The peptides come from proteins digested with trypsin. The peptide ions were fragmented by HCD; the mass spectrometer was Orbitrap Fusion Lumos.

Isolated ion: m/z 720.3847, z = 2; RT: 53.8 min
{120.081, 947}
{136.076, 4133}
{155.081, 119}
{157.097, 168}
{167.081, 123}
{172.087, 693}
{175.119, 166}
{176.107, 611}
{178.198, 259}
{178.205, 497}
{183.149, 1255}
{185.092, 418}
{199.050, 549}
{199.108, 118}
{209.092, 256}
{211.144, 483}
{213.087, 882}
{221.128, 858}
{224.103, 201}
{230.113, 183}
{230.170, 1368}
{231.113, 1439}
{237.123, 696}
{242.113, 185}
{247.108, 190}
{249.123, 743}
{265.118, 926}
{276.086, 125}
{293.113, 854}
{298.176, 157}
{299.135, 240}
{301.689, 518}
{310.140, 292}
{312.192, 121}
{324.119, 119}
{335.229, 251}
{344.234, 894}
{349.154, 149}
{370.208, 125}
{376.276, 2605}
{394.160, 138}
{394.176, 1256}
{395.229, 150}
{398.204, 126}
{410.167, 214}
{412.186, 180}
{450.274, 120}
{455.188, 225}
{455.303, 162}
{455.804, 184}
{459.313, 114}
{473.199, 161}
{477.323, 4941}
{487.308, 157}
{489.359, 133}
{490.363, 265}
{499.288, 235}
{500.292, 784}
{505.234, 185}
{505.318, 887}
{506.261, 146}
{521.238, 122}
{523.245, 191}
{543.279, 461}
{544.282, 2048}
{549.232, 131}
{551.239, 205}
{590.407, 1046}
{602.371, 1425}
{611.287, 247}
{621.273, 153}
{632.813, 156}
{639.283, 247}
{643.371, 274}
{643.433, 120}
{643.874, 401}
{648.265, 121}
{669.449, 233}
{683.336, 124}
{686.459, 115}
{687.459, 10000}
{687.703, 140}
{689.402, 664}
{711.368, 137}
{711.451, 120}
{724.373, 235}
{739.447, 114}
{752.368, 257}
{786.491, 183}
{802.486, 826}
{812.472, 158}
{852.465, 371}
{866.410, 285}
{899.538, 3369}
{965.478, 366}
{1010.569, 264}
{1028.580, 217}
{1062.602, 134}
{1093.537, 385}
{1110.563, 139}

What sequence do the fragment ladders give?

In neutral form, the 2+ precursor at m/z 720.3847 has a mass of 1438.755 Da.

y series read C-terminus first; origin at water plus a proton (19.018):
y1 376.276: +357.258 = K(+229.16)
y2 477.323: +101.047 = T
y3 590.407: +113.084 = L/I
y4 687.459: +97.052 = P
y5 802.486: +115.027 = D
y6 899.538: +97.052 = P
y7 1028.580: +129.042 = E
How far from the last y ion to MH+? 411.18 = a stretch of undetermined residues

We read the b series from the N-terminus, starting from a proton (1.007):
b2 249.123: +248.116 = a mass that would fit F + T
b3 412.186: +163.063 = Y

Together the steps give [gap 248.116]YEPDPLTK(tmt), with each open stretch written as its mass. Leu and Ile weigh the same, so both are written L.

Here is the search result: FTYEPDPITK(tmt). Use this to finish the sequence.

248.116: FT, 248.116 by calculation
The peptide's calculated mass is 1438.755 Da.

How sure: high
Peak labels: 376.28 [y1] | 477.32 [y2] | 590.41 [y3] | 687.46 [y4] | 802.49 [y5] | 899.54 [y6] | 450.27 [y6^2] | 1028.58 [y7] | 249.12 [b2] | 412.19 [b3] | 459.31 [y2-H2O] | 669.45 [y4-H2O] | 1010.57 [y7-H2O] | 231.11 [b2-H2O] | 394.18 [b3-H2O] | 221.13 [a2] | 183.15 [internal PI-CO] | 185.09 [internal PD-CO] | 211.14 [internal PI] | 213.09 [internal PD] | 237.12 [internal TY-CO] | 247.11 [internal TY-H2O] | 265.12 [internal TY] | 293.11 [internal YE] | 310.14 [internal PDP] | 312.19 [internal PIT] | 394.16 [internal TYE] | 120.08 [immonium F] | 136.08 [immonium Y] | 230.17 [intact tag]